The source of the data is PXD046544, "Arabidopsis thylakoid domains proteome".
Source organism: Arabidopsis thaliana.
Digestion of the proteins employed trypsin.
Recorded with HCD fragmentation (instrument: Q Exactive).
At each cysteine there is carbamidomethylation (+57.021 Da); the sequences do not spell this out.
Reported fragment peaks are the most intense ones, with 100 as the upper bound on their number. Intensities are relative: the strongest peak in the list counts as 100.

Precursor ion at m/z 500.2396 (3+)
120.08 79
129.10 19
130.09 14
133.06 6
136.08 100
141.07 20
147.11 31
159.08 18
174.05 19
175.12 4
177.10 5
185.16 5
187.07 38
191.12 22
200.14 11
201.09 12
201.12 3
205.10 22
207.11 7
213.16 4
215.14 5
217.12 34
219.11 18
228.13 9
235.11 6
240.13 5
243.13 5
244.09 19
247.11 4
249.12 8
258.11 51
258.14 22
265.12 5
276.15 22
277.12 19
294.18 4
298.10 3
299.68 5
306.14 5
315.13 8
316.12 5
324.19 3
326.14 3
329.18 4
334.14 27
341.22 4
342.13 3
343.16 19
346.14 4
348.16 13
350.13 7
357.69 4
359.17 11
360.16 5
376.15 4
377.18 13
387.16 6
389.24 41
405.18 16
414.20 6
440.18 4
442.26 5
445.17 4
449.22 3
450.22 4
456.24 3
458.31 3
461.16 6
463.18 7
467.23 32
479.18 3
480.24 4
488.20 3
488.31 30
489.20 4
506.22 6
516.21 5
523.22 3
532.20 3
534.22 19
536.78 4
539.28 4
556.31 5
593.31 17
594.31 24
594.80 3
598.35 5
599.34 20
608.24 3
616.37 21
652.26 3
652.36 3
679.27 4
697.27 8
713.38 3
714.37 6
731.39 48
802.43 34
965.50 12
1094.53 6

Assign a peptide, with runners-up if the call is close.
ADAFEYADQVLEK
Chance of being right: 0.99

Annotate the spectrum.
[(120.08, "F immonium"), (129.10, "y1-18"), (130.09, "y1-17"), (136.08, "Y immonium"), (147.11, "y1"), (159.08, "a2"), (185.16, "int(VL-28)"), (187.07, "b2"), (191.12, "int(AF-28)"), (200.14, "int(QV-28)"), (207.11, "int(YA-28)"), (213.16, "int(VL)"), (215.14, "int(LE-28)"), (219.11, "int(AF)"), (228.13, "int(QV)"), (235.11, "int(YA)"), (243.13, "int(LE)"), (244.09, "int(DQ)"), (249.12, "int(FE-28)"), (258.11, "b3"), (258.14, "y2-18"), (276.15, "y2"), (277.12, "int(FE)"), (299.68, "y5-18^2"), (315.13, "int(ADQ)"), (334.14, "int(DAF)"), (341.22, "int(QVL)"), (343.16, "int(DQV)"), (348.16, "int(AFE)"), (350.13, "int(YAD)"), (357.69, "y6-17^2"), (377.18, "a4"), (389.24, "y3"), (405.18, "b4"), (414.20, "int(ADQV)"), (440.18, "int(FEY)"), (456.24, "int(DQVL)"), (463.18, "int(DAFE)"), (479.18, "int(EYAD)"), (488.31, "y4"), (506.22, "a5"), (516.21, "b5-18"), (534.22, "b5"), (598.35, "y5-18"), (599.34, "y5-17"), (616.37, "y5"), (679.27, "b6-18"), (713.38, "y6-18"), (714.37, "y6-17"), (731.39, "y6"), (802.43, "y7"), (965.50, "y8"), (1094.53, "y9")]

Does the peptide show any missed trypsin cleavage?
The peptide contains none.